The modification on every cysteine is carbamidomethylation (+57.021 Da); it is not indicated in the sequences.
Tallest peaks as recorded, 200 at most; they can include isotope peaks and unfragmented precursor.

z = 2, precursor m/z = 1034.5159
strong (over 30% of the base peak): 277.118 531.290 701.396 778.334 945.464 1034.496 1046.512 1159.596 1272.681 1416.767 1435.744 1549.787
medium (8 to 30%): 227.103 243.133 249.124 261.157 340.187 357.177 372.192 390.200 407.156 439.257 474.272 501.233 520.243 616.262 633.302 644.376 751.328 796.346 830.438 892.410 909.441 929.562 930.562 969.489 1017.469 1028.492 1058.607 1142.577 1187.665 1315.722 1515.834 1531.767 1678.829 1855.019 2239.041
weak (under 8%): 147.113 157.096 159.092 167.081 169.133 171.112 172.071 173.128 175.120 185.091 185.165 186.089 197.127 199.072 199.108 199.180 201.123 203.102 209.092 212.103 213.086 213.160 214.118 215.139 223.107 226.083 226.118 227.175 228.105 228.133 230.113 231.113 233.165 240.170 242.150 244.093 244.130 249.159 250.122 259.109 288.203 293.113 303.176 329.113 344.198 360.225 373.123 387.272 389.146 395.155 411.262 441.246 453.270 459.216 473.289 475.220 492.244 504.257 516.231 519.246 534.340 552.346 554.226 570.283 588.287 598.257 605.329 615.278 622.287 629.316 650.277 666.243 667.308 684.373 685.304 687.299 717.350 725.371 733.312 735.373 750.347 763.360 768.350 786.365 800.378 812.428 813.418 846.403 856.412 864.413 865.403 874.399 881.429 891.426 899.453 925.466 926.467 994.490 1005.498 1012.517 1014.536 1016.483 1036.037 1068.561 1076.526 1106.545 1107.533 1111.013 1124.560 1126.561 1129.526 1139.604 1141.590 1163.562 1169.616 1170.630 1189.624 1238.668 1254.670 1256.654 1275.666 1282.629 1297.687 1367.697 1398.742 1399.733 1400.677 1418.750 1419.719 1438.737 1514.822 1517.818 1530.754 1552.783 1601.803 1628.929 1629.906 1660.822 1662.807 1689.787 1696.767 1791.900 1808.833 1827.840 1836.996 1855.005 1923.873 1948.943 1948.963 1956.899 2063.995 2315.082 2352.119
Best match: EFLENYLLTDEGLGNVNK (99%)
Modified residues: none | Molecular formula: C92H142N22O32 | Mass error: +0.6 ppm | Backbone bonds with an ion: 16 of 17 | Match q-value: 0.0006 | Protein match: Maltodextrin-binding protein (malE, A0A7H8UA97) | Position in protein: 304-321 | Protein's organism: Enterobacter cloacae | Observed mass: 2067.017 Da
Fragment matches:
147.113: y1+
261.157: y2+
360.225: y3+
474.272: y4+
531.290: y5+
644.376: y6+
701.396: y7+
830.438: y8+
945.464: y9+
1046.512: y10+
1159.596: y11+
1272.681: y12+
1435.744: y13+
1549.787: y14+
1678.829: y15+
1791.900: y16+
277.118: b2+
390.200: b3+
519.246: b4+
796.346: b6+
909.441: b7+
244.130: y2-NH3+
684.373: y7-NH3+
812.428: y8-H2O+
813.418: y8-NH3+
1028.492: y10-H2O+
1141.590: y11-H2O+
1142.577: y11-NH3+
1254.670: y12-H2O+
1531.767: y14-H2O+
1660.822: y15-H2O+
259.109: b2-H2O+
372.192: b3-H2O+
501.233: b4-H2O+
615.278: b5-H2O+
616.262: b5-NH3+
778.334: b6-H2O+
891.426: b7-H2O+
892.410: b7-NH3+
1005.498: b8-NH3+
1106.545: b9-NH3+
249.124: a2+
171.112: int(GL)
172.071: int(GN)
197.127: int(LT-H2O)
199.180: int(LL-CO)
214.118: int(NV)
215.139: int(LT)
226.083: int(EN-H2O)
227.175: int(LL)
228.133: int(GLG)
243.133: int(LE)
244.093: int(EN)
357.177: int(LEN)
389.146: int(ENY-H2O)
407.156: int(ENY)
520.243: int(LENY)

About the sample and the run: The sample comes from Enterobacter cloacae. Experimental condition: strain: ATCC 23355; material: cell lysate; extract: streptavidin enrichment of click-labelled proteins. Proteins were subjected to digestion with trypsin. The mass spectrometer was Q Exactive Plus. Note that fragments of known charge are reported as if singly charged.